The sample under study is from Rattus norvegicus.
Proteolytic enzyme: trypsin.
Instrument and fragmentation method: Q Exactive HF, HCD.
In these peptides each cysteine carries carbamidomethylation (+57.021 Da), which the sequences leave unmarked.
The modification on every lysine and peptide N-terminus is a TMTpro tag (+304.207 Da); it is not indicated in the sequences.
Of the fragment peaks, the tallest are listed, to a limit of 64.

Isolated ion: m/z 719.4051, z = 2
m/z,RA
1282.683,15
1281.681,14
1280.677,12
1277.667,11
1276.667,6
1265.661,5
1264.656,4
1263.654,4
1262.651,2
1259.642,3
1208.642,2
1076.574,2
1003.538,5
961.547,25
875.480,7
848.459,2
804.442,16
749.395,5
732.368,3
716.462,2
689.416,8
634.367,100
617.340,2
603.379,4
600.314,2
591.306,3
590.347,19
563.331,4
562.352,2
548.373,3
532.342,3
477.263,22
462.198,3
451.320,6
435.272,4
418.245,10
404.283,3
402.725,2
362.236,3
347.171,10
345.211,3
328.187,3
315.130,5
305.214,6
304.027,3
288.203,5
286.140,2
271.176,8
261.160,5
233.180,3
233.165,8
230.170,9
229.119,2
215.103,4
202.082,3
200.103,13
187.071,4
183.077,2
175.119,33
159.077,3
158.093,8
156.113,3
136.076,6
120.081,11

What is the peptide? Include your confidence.
GDIVDAQFLR (secure, 99%)

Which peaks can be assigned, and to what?
175.119 (y1); 288.203 (y2); 435.272 (y3); 563.331 (y4); 634.367 (y5); 749.395 (y6); 848.459 (y7); 961.547 (y8); 1076.574 (y9); 362.236 (b1); 477.263 (b2); 590.347 (b3); 689.416 (b4); 804.442 (b5); 875.480 (b6); 1003.538 (b7); 158.093 (y1-NH3); 271.176 (y2-NH3); 418.245 (y3-NH3); 617.340 (y5-NH3); 732.368 (y6-NH3); 562.352 (a3); 159.077 (internal DA-CO); 187.071 (internal DA); 200.103 (internal AQ); 215.103 (internal VD); 229.119 (internal DI); 233.165 (internal FL-CO); 261.160 (internal FL); 286.140 (internal VDA); 315.130 (internal DAQ); 328.187 (internal DIV); 347.171 (internal AQF); 462.198 (internal DAQF); 120.081 (immonium F); 305.214 (intact tag)

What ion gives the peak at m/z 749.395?
The peak at m/z 749.395 is y6: the last 6 residues (DAQFLR), charge 1+.

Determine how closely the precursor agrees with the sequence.
Computed m/z 719.4047, giving +0.6 ppm error.